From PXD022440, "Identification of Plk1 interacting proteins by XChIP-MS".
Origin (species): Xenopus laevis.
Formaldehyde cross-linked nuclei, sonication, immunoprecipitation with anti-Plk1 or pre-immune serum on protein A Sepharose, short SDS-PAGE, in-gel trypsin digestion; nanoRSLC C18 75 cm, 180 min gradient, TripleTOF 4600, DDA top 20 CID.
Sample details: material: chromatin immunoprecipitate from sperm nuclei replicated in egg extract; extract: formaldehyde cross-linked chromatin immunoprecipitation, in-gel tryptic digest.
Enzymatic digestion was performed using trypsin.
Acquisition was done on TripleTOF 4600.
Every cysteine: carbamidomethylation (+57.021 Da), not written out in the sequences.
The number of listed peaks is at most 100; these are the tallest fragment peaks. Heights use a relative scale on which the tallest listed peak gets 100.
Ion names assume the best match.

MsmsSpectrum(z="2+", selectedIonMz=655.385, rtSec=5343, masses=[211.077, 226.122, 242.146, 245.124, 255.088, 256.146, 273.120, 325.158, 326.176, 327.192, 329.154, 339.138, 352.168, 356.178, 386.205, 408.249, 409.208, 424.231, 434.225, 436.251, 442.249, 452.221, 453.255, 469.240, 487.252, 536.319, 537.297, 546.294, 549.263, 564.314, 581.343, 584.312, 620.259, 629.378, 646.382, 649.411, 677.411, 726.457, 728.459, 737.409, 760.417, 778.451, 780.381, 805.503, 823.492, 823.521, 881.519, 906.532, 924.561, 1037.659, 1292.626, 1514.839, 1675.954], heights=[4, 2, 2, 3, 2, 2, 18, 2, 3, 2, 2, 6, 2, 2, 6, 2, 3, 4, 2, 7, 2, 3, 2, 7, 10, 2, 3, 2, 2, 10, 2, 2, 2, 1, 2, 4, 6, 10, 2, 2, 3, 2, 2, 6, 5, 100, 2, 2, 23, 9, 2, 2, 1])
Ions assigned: 245.12 is a3; 273.12 is b3; 386.21 is b4; 469.24 is b5-H2O; 487.25 is b5; 564.31 is internal-PPQIQ; 584.31 is b6; 646.38 is parent-H2O++; 726.46 is y6; 823.49 is y7; 906.53 is y8-H2O; 924.56 is y8; 1037.66 is y9
Peptide candidates:
1. SGQLTPPQIQLK: 90%
Modified residues: none; Theoretical neutral mass: 1308.7402 Da; Precursor neutral mass: 1308.755 Da; Residues the ladder does not order: S1-Q3, P7-K12